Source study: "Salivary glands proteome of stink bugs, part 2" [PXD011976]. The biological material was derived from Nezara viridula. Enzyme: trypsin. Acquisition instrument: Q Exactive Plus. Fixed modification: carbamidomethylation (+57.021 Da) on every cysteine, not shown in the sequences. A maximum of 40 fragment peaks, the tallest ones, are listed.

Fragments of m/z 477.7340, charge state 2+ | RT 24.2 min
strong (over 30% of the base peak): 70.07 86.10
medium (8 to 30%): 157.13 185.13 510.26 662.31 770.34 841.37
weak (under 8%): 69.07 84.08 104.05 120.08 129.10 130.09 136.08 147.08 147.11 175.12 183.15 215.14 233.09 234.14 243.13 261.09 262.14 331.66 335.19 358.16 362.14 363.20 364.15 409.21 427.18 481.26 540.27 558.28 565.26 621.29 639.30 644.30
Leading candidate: IAMETFDK
Confidence: confident
Mods: none
Elemental formula: C42H67N9O14S
Intensity explained: 71%
Bond coverage: 7 of 7
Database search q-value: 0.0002
Organism: Nezara viridula
Neutral mass: 953.453 Da
Order taken from the database: none
Fragment matches: 86.10 [Imm-L/I] | 157.13 [a2] | 770.34 [y6] | 841.37 [y7] | 185.13 [b2] | 510.26 [y4] | 104.05 [Imm-M] | 639.30 [y5] | 262.14 [y2] | 147.11 [y1] | 409.21 [y3] | 129.10 [y1-H2O] | 120.08 [Imm-F] | 261.09 [int ME] | 621.29 [y5-H2O] | 84.08 [Imm-K-NH3] | 130.09 [y1-NH3] | 362.14 [int MET] | 233.09 [int ME-CO] | 364.15 [int TFD]